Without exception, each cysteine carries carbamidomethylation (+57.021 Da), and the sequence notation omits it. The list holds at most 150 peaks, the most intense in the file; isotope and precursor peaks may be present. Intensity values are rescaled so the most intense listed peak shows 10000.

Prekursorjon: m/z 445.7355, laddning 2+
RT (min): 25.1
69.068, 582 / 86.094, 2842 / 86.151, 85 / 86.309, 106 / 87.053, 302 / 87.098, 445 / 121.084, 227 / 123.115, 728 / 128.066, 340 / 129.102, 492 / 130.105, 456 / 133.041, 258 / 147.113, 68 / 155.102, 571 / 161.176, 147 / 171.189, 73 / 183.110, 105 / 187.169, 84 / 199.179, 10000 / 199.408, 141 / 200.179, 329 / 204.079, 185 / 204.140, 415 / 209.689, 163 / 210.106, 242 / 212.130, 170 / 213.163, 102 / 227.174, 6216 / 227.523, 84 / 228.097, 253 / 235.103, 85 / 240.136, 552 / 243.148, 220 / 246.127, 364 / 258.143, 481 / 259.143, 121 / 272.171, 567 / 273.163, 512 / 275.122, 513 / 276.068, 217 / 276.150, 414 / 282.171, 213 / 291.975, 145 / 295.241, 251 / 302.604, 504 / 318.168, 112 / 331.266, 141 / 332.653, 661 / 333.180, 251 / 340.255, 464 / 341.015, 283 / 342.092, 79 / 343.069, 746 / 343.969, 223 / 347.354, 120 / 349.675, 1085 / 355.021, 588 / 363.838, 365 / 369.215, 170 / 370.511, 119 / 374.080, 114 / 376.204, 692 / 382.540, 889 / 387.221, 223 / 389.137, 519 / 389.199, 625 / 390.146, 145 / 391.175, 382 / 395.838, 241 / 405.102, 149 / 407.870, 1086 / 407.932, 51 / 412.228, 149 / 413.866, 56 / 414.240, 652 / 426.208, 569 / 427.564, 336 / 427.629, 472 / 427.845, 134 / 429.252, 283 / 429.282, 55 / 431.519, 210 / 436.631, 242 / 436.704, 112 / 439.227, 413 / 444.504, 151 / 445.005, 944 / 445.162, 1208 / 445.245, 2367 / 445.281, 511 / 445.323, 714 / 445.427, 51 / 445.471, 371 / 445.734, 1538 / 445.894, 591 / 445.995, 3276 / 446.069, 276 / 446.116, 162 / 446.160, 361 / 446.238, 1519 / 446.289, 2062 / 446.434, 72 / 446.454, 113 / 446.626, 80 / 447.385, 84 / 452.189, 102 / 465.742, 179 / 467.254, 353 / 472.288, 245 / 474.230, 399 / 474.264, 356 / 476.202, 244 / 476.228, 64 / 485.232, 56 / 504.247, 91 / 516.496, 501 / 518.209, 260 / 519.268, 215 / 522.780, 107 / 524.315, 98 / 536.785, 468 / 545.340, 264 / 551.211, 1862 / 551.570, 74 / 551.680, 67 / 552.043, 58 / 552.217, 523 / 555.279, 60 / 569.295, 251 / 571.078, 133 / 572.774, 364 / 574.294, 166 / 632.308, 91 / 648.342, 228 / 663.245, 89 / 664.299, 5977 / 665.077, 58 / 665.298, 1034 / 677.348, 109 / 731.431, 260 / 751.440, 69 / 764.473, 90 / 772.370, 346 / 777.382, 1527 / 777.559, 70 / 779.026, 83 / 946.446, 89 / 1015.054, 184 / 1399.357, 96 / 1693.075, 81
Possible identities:
1) IIICDEK - high, 95%
Chemical formula: C38H67N9O13S
Calculated mass: 889.4579 Da
Precursor mass error: -1.6 ppm
Intensity explained: 44%
Backbone bonds with an ion: 6 of 6
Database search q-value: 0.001
From protein: Upstream activation factor subunit spp27 (L484_011505, W9RJM4)
Location: 106-112
Neutral mass: 889.456 Da
Ions assigned: imm L/I = 86.09, y1-H2O = 129.10, imm C(cam) = 133.04, y1 = 147.11, a2 = 199.18, b2 = 227.17, y2-H2O = 258.14, y2 = 276.15, y5++ = 332.65, b3 = 340.26, y6++ = 389.20, y3 = 391.18, p++ = 445.73, y4 = 551.21, y5 = 664.30, y5 iso1 = 665.30, y6 = 777.38

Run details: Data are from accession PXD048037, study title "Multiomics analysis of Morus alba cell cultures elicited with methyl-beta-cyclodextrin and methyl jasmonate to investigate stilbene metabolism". The sample under study is from Morus alba. Conditions of this sample: material: suspension culture cells; extract: total protein, phenol extraction, tryptic digest; treatment: control (unelicited); time: 72 h. The peptides come from proteins digested with trypsin. How were the spectra acquired? On 6550 iFunnel Q-TOF LC/MS, using CID.